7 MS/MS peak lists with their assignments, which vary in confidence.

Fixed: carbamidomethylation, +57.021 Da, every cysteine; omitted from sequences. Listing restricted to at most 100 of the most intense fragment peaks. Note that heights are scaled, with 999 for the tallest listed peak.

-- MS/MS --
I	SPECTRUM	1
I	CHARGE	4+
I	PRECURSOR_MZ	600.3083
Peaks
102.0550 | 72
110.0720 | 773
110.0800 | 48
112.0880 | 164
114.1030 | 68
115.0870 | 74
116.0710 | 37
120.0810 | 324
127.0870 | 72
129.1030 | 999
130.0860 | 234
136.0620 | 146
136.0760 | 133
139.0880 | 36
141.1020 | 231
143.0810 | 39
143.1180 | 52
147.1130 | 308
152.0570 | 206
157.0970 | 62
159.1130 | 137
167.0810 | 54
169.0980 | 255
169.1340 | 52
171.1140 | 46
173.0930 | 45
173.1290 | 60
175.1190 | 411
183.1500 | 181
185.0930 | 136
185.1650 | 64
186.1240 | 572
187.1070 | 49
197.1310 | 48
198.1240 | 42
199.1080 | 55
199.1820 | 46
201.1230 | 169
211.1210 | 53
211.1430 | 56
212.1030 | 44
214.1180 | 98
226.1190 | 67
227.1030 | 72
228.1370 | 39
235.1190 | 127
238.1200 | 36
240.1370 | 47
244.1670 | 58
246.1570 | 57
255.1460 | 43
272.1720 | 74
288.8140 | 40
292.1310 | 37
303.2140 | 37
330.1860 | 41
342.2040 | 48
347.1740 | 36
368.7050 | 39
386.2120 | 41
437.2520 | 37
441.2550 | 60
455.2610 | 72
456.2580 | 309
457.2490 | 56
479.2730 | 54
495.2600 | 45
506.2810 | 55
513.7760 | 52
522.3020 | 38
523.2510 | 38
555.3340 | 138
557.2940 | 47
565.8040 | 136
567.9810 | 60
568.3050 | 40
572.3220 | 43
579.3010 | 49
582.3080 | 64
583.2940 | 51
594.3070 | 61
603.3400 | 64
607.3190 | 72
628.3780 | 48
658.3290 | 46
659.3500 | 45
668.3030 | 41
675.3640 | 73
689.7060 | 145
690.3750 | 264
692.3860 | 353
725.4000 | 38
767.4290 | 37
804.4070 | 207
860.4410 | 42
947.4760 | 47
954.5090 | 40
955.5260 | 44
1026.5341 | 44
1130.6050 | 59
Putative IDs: unknown
Neutral mass: 2397.204 Da

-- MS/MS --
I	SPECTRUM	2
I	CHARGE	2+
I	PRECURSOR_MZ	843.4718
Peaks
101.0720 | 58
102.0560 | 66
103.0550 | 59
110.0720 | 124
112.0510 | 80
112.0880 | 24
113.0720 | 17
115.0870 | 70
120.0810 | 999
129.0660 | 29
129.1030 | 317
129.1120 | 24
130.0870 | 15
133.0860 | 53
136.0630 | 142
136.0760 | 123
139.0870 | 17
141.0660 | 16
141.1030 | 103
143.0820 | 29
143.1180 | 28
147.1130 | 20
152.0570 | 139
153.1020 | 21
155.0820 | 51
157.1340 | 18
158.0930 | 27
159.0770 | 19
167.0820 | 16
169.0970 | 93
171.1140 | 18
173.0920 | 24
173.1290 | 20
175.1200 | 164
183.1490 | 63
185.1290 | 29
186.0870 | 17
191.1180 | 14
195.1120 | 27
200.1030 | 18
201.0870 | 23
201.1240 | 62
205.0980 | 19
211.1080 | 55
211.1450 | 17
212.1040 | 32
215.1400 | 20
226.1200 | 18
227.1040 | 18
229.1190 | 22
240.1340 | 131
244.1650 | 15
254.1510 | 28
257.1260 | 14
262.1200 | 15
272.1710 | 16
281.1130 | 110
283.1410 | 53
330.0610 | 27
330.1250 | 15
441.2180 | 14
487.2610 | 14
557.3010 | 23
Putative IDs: unidentified
Neutral mass: 1684.929 Da

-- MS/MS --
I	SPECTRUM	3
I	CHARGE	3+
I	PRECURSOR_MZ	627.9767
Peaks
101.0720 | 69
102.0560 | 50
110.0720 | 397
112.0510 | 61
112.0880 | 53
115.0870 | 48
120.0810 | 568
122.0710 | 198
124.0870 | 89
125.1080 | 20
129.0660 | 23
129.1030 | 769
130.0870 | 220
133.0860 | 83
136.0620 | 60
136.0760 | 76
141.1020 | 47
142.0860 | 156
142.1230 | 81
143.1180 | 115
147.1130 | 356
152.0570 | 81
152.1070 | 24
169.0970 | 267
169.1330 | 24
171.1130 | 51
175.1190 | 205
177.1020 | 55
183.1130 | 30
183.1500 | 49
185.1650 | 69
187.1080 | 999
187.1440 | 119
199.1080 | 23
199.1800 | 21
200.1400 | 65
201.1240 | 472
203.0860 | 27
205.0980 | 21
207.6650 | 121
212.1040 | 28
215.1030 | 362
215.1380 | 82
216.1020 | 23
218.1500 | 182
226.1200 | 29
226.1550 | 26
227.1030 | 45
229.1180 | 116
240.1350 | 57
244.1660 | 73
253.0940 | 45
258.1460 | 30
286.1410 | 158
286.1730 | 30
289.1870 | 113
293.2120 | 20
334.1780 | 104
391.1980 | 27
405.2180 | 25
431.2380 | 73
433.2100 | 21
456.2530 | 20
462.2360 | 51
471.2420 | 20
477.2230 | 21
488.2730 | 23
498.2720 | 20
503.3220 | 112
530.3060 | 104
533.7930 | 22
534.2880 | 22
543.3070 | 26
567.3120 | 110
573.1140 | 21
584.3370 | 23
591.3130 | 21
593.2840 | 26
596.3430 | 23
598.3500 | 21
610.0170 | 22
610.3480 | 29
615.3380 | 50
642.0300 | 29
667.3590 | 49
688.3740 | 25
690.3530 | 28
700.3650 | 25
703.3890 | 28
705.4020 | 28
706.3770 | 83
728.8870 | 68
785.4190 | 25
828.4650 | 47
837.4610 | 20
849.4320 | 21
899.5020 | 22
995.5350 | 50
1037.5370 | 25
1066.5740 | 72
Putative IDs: no reliable match
Neutral mass: 1880.908 Da

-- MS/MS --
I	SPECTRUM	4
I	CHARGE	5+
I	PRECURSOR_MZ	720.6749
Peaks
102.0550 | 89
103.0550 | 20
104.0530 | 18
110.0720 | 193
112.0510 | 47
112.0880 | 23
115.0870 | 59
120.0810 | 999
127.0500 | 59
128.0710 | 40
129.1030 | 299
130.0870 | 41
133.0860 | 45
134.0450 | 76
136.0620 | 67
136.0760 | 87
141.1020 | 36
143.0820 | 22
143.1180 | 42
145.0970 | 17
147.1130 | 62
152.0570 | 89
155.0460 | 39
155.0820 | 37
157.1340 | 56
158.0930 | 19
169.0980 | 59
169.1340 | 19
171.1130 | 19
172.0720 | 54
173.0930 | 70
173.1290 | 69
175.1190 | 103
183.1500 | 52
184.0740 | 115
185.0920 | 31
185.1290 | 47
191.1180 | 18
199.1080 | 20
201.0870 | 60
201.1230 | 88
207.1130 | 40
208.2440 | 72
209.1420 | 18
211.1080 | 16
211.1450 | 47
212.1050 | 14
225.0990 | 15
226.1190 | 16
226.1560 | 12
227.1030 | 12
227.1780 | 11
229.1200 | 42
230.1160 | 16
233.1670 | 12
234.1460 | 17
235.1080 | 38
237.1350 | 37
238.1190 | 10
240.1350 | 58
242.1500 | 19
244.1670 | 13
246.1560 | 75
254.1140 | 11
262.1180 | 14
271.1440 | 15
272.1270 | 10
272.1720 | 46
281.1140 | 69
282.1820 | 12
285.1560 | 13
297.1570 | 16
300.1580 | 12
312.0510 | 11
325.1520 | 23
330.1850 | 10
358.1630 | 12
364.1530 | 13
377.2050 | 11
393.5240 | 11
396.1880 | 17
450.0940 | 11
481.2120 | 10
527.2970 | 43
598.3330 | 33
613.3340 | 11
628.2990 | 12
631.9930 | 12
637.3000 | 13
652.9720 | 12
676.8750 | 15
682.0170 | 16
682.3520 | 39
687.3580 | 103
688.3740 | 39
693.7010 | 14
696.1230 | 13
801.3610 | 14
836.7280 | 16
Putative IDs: not identified
Neutral mass: 3598.338 Da

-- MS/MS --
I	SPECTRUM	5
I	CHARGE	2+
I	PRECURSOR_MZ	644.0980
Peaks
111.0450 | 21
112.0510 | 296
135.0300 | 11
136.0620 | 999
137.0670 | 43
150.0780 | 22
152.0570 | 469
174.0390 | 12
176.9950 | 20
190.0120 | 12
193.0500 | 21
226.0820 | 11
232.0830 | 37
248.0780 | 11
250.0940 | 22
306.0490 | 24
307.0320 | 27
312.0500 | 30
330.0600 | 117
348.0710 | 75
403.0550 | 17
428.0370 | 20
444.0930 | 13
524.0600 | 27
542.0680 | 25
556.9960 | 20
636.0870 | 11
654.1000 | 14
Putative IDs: unidentified
Neutral mass: 1286.181 Da

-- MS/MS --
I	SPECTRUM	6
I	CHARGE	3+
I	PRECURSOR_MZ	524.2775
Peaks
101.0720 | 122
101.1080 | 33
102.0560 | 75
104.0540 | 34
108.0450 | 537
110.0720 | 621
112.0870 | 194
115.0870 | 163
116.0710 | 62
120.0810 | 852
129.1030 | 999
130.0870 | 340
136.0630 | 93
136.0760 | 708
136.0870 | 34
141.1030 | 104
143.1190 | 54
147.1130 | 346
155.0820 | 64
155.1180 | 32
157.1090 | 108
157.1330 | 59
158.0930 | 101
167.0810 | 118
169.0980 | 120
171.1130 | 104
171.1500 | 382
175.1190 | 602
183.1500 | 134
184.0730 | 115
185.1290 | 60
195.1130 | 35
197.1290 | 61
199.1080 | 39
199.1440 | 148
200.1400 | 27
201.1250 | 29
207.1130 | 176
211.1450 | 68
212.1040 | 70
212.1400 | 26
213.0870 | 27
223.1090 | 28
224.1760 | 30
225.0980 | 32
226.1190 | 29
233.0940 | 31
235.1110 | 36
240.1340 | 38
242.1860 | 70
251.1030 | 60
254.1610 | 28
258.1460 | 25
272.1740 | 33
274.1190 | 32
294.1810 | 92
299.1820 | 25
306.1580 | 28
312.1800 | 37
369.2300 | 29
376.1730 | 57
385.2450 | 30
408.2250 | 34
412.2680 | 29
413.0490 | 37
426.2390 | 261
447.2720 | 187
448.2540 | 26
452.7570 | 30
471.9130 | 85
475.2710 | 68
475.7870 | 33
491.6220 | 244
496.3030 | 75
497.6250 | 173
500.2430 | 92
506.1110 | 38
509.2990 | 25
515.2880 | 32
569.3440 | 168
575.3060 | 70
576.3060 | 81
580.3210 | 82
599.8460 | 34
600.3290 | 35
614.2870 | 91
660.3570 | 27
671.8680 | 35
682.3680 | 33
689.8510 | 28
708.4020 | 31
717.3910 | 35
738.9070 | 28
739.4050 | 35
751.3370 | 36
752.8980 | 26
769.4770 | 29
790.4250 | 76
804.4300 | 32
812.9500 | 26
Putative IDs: unknown
Neutral mass: 1569.811 Da

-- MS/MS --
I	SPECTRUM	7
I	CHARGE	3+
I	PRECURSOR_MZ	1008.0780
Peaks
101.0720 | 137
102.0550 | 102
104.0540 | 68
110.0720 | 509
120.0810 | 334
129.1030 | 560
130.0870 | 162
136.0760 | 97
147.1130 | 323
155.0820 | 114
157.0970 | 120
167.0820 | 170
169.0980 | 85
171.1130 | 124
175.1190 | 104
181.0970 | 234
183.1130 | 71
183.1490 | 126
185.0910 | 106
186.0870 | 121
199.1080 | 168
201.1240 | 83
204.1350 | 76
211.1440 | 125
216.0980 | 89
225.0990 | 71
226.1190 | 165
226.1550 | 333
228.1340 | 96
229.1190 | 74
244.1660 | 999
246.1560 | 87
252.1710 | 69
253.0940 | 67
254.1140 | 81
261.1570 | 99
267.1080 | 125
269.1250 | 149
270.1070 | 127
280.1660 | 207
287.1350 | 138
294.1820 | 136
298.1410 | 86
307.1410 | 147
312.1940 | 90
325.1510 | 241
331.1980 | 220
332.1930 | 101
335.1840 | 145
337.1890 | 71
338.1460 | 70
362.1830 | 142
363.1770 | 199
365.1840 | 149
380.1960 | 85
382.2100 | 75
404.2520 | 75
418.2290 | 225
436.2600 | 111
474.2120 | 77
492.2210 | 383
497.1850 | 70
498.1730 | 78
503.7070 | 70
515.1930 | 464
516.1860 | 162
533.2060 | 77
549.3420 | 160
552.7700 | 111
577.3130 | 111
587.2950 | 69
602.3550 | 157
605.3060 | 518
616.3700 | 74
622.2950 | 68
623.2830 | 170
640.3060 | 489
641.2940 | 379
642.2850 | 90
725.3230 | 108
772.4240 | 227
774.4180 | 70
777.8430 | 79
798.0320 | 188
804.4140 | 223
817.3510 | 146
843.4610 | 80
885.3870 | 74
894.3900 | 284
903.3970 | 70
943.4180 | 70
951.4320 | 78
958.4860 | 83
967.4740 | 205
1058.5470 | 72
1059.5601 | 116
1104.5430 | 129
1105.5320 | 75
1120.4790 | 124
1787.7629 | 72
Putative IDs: {"QGTMDPGAHELPGS[+79.9663]DTEDHYSDAISSPK": "80%", "QGTMDPGAHELPGSDT[+79.9663]EDHYSDAISSPK": "10%"}
The site of the modification is ambiguous.
Neutral mass: 3021.212 Da
Peaks accounted for (first sequence):
101.0720,a1
102.0550,immonium E
104.0540,immonium M
110.0720,immonium H
129.1030,y1-H2O
130.0870,y1-NH3
136.0760,immonium Y
147.1130,y1
157.0970,y3-H2O++
186.0870,b2
226.1190,internal PGA
226.1550,y2-H2O
244.1660,y2
269.1250,b3-H2O
270.1070,b3-NH3
287.1350,b3
331.1980,y3
338.1460,internal AHE
362.1830,internal HEL-H2O
363.1770,internal PGAH
380.1960,internal HEL
418.2290,y4
492.2210,internal PGAHE
503.7070,b10-H2O++
515.1930,b5-H2O
516.1860,b5-NH3
533.2060,b5
552.7700,y10++
602.3550,y6
605.3060,internal PGAHEL
725.3230,y13++
804.4140,y8
817.3510,y15-H3PO4++
894.3900,y17-H3PO4++
967.4740,y9
1104.5430,y10
1120.4790,b11-NH3
1787.7629,y17-H3PO4

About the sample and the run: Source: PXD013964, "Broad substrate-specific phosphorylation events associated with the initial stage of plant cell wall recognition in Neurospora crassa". Sample organism: Neurospora crassa. The peptides come from proteins digested with trypsin. Instrument | Q Exactive.